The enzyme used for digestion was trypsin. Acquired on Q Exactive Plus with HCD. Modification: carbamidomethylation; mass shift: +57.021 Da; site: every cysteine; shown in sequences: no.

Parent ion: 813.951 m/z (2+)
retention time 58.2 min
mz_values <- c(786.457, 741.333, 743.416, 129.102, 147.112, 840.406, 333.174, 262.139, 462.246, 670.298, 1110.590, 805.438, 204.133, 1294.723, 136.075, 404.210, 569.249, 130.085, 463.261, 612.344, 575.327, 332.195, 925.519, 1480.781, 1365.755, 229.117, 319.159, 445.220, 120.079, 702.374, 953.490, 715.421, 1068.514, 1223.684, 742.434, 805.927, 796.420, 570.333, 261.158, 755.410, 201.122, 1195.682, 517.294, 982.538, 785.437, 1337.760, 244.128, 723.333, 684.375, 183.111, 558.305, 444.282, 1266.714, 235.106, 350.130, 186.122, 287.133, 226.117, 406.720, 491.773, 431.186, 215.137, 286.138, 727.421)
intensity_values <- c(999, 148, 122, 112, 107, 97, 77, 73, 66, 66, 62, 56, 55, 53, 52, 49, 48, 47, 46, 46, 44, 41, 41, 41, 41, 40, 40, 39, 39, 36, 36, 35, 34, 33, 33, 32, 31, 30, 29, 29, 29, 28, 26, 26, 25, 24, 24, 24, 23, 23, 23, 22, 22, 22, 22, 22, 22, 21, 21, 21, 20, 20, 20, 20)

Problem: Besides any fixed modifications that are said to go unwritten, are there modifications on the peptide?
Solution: No.

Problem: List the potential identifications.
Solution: RAAATVNAGLGQLAADK
Estimated confidence: almost certain, 99%

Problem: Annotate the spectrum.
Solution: 147.112 y1, 262.139 y2, 333.174 y3, 404.210 y4, 517.294 y5, 702.374 y7, 570.333 b6, 684.375 b7, 755.410 b8, 406.720 b9(2+), 925.519 b10, 463.261 b10(2+), 982.538 b11, 491.773 b11(2+), 1110.590 b12, 1223.684 b13, 612.344 b13(2+), 1294.723 b14, 1365.755 b15, 1480.781 b16, 129.102 y1-H2O, 130.085 y1-NH3, 244.128 y2-H2O, 727.421 a8, 1195.682 a13, 1266.714 a14, 1337.760 a15, 805.438 p-NH3(2+)